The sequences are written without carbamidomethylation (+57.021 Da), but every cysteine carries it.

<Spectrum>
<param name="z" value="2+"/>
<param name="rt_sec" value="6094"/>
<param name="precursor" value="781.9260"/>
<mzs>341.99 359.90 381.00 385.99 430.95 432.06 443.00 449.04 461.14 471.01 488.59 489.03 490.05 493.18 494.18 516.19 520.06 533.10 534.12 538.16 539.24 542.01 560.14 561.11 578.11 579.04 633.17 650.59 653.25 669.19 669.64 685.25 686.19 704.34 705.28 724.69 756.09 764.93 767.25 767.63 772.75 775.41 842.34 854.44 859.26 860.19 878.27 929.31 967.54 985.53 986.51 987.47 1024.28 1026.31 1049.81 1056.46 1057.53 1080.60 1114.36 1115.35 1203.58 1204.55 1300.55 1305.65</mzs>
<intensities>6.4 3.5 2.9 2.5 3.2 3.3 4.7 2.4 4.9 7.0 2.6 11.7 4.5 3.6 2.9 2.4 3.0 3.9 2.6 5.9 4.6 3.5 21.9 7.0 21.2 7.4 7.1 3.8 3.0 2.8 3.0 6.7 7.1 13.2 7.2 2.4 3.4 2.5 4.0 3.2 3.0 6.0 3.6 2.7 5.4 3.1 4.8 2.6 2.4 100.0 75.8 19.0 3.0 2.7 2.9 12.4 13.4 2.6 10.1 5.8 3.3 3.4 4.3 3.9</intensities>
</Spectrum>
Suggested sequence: EETFAPLAPIISFK, very high, 99%
Modified residues: none; Chemical formula: C75H115N15O21; Share of listed intensity explained: 61%; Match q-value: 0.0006; Observed mass: 1561.837 Da; Order taken from the database: E1-T3, P6-L7, P9-I10, I11-K14
Fragment annotation:
494.18	y_4
704.34	y_6
775.41	y_7
985.53	y_9
493.18	y_9 2+
1056.46	y_10
1203.58	y_11
578.11	b_5
859.26	b_8
967.54	y_9-H2O
341.99	b_3-H2O
489.03	b_4-H2O
560.14	b_5-H2O
490.05	b_4-H2O M+1
561.11	b_5-H2O M+1
579.04	b_5 M+1
705.28	y_6 M+1
860.19	b_8 M+1
986.51	y_9 M+1

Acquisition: Taxonomy: Rhizobium cf. leguminosarum. Sample conditions: material: whole cell lysate; treatment: sulfoquinovose. The digestion used trypsin. Instrument: LTQ Orbitrap Elite; fragmentation: CID. The fragment scans are low resolution (about ±0.5 m/z).